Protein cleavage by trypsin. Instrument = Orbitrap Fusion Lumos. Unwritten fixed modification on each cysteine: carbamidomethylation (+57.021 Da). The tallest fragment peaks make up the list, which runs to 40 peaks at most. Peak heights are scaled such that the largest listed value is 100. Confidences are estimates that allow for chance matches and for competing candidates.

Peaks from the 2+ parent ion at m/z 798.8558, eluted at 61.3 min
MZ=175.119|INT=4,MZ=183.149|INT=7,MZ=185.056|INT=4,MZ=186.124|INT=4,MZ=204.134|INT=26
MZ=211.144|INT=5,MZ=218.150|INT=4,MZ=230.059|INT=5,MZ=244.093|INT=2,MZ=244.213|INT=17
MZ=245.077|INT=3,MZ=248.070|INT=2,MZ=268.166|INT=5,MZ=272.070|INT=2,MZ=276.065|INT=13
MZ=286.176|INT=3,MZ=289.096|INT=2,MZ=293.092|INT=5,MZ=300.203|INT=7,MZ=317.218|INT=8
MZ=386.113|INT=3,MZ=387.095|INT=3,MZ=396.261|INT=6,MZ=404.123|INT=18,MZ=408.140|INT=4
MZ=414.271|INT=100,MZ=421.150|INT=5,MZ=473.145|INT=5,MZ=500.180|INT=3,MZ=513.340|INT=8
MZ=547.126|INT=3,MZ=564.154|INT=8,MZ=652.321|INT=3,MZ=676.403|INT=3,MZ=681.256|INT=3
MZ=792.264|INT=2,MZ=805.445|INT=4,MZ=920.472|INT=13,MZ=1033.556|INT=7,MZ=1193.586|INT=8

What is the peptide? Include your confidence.
CDQCIDEYVPLGK [99%]

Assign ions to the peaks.
183.149: internal PL-CO; 186.124: y2-H2O; 204.134: y2; 211.144: internal PL; 244.093: internal DQ; 245.077: internal DE; 248.070: a2; 268.166: internal PLG; 276.065: b2; 289.096: internal QC; 317.218: y3; 386.113: b3-H2O; 387.095: b3-NH3; 396.261: y4-H2O; 404.123: b3; 408.140: internal DEY; 414.271: y4; 513.340: y5; 547.126: b4-NH3; 564.154: b4; 652.321: y11-H2O++; 676.403: y6; 792.264: b6; 805.445: y7; 920.472: y8; 1033.556: y9; 1193.586: y10

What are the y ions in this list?
y2, y3, y4, y5, y6, y7, y8, y9 and y10.

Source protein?
Tyrosine kinase, putative (EHI_195050, C4M410), residues 619 to 631 (not unique: other genes encoding it, 1).

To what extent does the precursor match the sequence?
The calculated m/z comes out at 798.8553, for an error of +0.7 ppm.